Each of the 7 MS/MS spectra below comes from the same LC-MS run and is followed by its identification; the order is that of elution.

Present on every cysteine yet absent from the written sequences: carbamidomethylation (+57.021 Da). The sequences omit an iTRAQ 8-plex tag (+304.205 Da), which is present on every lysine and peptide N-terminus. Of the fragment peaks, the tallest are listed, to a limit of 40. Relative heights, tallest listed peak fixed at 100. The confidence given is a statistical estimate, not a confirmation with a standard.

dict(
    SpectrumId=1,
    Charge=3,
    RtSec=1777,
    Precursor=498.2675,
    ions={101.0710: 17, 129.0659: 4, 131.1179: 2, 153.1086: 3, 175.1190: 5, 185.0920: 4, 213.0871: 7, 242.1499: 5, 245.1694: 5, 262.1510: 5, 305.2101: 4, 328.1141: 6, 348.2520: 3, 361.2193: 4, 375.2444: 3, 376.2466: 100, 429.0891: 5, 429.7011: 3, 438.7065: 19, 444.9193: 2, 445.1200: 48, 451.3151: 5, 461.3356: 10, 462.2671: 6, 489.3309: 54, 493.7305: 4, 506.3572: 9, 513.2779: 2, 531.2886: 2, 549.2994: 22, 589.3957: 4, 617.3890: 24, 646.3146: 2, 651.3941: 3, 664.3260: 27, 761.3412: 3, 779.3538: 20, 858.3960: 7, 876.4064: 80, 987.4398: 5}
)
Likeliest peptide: ALQPDDSTVSR, probability 0.99
Molecular formula: C55[13C]7H105N18[15N]O23
Calculated monoisotopic mass: 1491.7836 Da
Cleavages seen: 10 of 10
Protein: HEAT repeat-containing protein 6 (Heatr6, A1EC95)
Protein positions: 110-120
Precursor neutral mass: 1491.781 Da
Order not fixed by the main ion series: none
Fragment annotation: 101.07 immonium Q | 175.12 y1+ | 185.09 internal PD-CO | 213.09 internal PD | 242.15 internal LQ | 262.15 y2+ | 305.21 cleaved tag | 328.11 internal PDD | 348.25 a1+ | 361.22 y3+ | 376.25 b1+ | 429.70 y8-H2O++ | 438.71 y8++ | 461.34 a2+ | 462.27 y4+ | 489.33 b2+ | 493.73 y9-H2O++ | 531.29 y5-H2O+ | 549.30 y5+ | 589.40 a3+ | 617.39 b3+ | 646.31 y6-H2O+ | 664.33 y6+ | 761.34 y7-H2O+ | 779.35 y7+ | 858.40 y8-H2O+ | 876.41 y8+ | 987.44 y9-NH3+

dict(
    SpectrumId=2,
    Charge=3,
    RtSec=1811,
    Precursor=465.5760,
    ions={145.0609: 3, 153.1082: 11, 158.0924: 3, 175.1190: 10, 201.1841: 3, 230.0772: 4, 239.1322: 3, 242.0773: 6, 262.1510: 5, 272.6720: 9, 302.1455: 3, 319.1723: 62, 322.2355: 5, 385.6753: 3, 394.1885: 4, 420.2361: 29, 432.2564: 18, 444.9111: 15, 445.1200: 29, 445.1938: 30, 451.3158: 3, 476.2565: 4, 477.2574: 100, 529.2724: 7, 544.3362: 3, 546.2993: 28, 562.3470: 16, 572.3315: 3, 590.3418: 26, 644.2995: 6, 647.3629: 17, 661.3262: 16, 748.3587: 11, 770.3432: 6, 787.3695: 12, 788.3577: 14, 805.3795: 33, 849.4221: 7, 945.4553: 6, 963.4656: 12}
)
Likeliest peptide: DGLGSDNIGSR, probability 0.99
Molecular formula: C49[13C]7H95N18[15N]O22
Calculated monoisotopic mass: 1393.7104 Da
Cleavages seen: 10 of 10
Protein: RNA-binding protein 10 (Rbm10, P70501)
Protein positions: 776-786
Precursor neutral mass: 1393.706 Da
Order not fixed by the main ion series: none
Fragment annotation: 145.06 internal GS | 158.09 y1-NH3+ | 175.12 y1+ | 230.08 internal DN | 262.15 y2+ | 302.15 y3-NH3+ | 319.17 y3+ | 394.19 y8-H2O++ | 420.24 b1+ | 432.26 y4+ | 477.26 b2+ | 529.27 y5-NH3+ | 546.30 y5+ | 562.35 a3+ | 572.33 b3-H2O+ | 590.34 b3+ | 644.30 y6-NH3+ | 647.36 b4+ | 661.33 y6+ | 748.36 y7+ | 787.37 y8-H2O+ | 788.36 y8-NH3+ | 805.38 y8+ | 849.42 b6+ | 945.46 b7-H2O+ | 963.47 b7+

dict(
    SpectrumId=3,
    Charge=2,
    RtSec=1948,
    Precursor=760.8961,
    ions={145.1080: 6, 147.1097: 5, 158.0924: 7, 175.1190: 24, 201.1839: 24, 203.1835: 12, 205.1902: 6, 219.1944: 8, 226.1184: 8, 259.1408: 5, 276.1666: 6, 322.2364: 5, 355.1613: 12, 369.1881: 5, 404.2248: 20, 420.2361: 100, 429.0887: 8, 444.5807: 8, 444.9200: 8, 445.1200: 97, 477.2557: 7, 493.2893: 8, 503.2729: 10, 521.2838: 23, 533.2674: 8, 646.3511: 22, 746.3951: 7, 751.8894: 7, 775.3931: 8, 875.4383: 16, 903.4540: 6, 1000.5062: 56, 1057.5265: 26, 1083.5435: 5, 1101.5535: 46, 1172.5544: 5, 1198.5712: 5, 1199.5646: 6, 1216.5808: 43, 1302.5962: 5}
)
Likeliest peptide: DTPQELEQTR, probability 0.99
Molecular formula: C56[13C]7H105N18[15N]O24
Calculated monoisotopic mass: 1519.7785 Da
Cleavages seen: 9 of 9
Protein: Cullin 2 (Cul2, D4A0H4)
Protein positions: 660-669
Precursor neutral mass: 1519.778 Da
Order not fixed by the main ion series: none
Fragment annotation: 158.09 y1-NH3+ | 175.12 y1+ | 226.12 internal PQ | 259.14 y2-NH3+ | 276.17 y2+ | 355.16 internal PQE | 404.22 y3+ | 420.24 b1+ | 493.29 a2+ | 503.27 b2-H2O+ | 521.28 b2+ | 533.27 y4+ | 646.35 y5+ | 746.40 b4+ | 751.89 precursor-H2O++ | 775.39 y6+ | 875.44 b5+ | 903.45 y7+ | 1000.51 y8+ | 1083.54 y9-H2O+ | 1101.55 y9+

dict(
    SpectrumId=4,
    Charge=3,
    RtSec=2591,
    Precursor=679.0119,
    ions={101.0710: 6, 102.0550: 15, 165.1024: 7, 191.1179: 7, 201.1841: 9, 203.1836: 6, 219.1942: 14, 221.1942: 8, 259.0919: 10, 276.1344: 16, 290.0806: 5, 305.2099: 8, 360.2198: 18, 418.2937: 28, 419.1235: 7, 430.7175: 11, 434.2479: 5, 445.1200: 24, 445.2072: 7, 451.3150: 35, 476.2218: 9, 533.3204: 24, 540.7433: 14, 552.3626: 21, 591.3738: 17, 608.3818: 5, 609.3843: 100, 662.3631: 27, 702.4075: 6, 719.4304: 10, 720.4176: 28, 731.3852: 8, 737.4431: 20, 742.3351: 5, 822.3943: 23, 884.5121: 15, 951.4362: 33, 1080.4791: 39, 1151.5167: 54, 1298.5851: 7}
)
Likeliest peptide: LDECEEAFQGTK, probability 0.99
Molecular formula: C73[13C]14H139N21[15N]2O30S
Calculated monoisotopic mass: 2034.0189 Da
Cleavages seen: 11 of 11
Precursor neutral mass: 2034.014 Da
Order not fixed by the main ion series: none
Fragment annotation: 101.07 immonium Q | 102.06 immonium E | 259.09 internal EE | 276.13 internal FQ | 290.08 internal EC | 305.21 cleaved tag | 360.22 y4-H2O++ | 418.29 b1+ | 419.12 internal ECE | 434.25 y5-NH3++ | 451.32 y1+ | 533.32 b2+ | 552.36 y2+ | 591.37 y3-H2O+ | 609.38 y3+ | 662.36 b3+ | 719.43 y4-H2O+ | 720.42 y4-NH3+ | 737.44 y4+ | 822.39 b4+ | 884.51 y5+ | 951.44 b5+ | 1080.48 b6+ | 1151.52 b7+ | 1298.59 b8+

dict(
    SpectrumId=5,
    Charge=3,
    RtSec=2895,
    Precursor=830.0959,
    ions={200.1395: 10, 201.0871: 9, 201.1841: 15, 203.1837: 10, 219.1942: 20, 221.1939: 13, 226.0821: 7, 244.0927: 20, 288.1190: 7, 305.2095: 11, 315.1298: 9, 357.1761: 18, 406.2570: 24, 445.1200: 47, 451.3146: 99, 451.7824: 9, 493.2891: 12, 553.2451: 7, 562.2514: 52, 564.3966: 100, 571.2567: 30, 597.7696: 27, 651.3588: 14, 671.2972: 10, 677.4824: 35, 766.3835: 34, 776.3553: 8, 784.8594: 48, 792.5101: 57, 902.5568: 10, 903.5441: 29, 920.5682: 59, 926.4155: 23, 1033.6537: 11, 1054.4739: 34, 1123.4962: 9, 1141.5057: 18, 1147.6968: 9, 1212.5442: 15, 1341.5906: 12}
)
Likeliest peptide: TSASDCQSAENIQDILK, probability 0.99
Molecular formula: C89[13C]14H174N28[15N]2O38S
Calculated monoisotopic mass: 2487.2736 Da
Cleavages seen: 15 of 16
Protein: RCG45495, isoform CRA_a (Golga2, A6JU51)
Protein positions: 59-75
Precursor neutral mass: 2487.266 Da
Order not fixed by the main ion series: A3-S4
Fragment annotation: 201.09 internal AE | 226.08 internal EN-H2O | 244.09 internal EN | 288.12 internal SAE | 305.21 cleaved tag | 315.13 internal AEN | 357.18 internal ENI | 406.26 b1+ | 451.31 y1+ | 451.78 y5-H2O++ | 493.29 b2+ | 564.40 y2+ | 651.36 b4+ | 677.48 y3+ | 766.38 b5+ | 792.51 y4+ | 902.56 y5-H2O+ | 903.54 y5-NH3+ | 920.57 y5+ | 926.42 b6+ | 1033.65 y6+ | 1054.47 b7+ | 1123.50 b8-H2O+ | 1141.51 b8+ | 1147.70 y7+ | 1212.54 b9+ | 1341.59 b10+

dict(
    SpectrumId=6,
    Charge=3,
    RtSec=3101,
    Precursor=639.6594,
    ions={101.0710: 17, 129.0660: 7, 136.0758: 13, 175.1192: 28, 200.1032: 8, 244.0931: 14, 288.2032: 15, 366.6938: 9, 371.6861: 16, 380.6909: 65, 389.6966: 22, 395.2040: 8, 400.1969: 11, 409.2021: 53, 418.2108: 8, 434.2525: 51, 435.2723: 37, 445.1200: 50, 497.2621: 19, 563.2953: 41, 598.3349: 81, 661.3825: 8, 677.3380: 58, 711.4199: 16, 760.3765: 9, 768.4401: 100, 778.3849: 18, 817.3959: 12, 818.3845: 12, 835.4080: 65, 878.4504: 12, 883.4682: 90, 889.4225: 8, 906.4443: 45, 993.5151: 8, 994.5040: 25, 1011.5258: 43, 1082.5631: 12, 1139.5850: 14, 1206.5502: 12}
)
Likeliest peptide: EENTGAQDGLYFLR, probability 0.99
Molecular formula: C77[13C]7H129N22[15N]O28
Calculated monoisotopic mass: 1915.9583 Da
Cleavages seen: 13 of 13
Protein: Intelectin 1 (Galactofuranose binding) (Itln1, Q499T8)
Protein positions: 46-59
Precursor neutral mass: 1915.956 Da
Order not fixed by the main ion series: none
Fragment annotation: 101.07 immonium Q | 129.07 internal GA | 136.08 immonium Y | 175.12 y1+ | 200.10 internal AQ | 244.09 internal EN | 288.20 y2+ | 434.25 b1+ | 435.27 y3+ | 497.26 y8-H2O++ | 563.30 b2+ | 598.33 y4+ | 677.34 b3+ | 711.42 y5+ | 760.38 b4-H2O+ | 768.44 y6+ | 778.38 b4+ | 817.40 b5-H2O+ | 818.38 b5-NH3+ | 835.41 b5+ | 878.45 a6+ | 883.47 y7+ | 889.42 b6-NH3+ | 906.44 b6+ | 993.52 y8-H2O+ | 994.50 y8-NH3+ | 1011.53 y8+ | 1082.56 y9+ | 1139.59 y10+ | 1206.55 b9+

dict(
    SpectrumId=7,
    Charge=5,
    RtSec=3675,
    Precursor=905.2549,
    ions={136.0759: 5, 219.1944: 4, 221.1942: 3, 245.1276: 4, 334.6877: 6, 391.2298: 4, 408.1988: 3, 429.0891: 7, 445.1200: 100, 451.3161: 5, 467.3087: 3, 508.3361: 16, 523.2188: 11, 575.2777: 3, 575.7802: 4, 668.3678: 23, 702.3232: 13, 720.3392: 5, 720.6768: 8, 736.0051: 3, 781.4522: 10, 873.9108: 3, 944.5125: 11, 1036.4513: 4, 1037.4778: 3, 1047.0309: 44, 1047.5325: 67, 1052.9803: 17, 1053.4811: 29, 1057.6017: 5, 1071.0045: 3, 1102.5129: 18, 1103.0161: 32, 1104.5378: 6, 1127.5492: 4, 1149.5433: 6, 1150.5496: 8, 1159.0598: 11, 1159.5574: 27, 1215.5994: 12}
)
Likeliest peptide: NM[+15.9949]QEPIALHEM[+15.9949]DTSNGVLLPFYDPDTSIIYLCGK, probability 0.90
Molecular formula: C186[13C]14H313N47[15N]2O63S3
Calculated monoisotopic mass: 4521.2367 Da
Cleavages seen: 10 of 33
Protein: Coronin (Coro1c, A6J220)
Protein positions: 252-285
Precursor neutral mass: 4521.238 Da
Order not fixed by the main ion series: N1-G16, P20-I28
Fragment annotation: 136.08 immonium Y | 334.69 y3++ | 391.23 y4++ | 451.32 y1+ | 508.34 y2+ | 523.22 internal PFYD | 668.37 y3+ | 781.45 y4+ | 944.51 y5+ | 1047.03 y15++ | 1047.53 y15++ M+1 | 1052.98 b16++ | 1053.48 b16++ M+1 | 1057.60 y6+ | 1102.51 b17++ | 1103.02 b17++ M+1 | 1150.55 b18-NH3++ | 1159.06 b18++ | 1159.56 b18++ M+1 | 1215.60 b19++

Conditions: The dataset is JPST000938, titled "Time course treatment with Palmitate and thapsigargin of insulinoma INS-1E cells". Sampled organism(s): Rattus rattus. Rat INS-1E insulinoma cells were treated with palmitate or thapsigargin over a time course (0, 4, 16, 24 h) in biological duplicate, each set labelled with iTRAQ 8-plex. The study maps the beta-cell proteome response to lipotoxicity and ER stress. The sample: material: INS-1E insulinoma cells; strain: INS-1E. Peptides were generated by digestion with trypsin. Fragment spectra were generated by HCD and measured on LTQ Orbitrap Velos.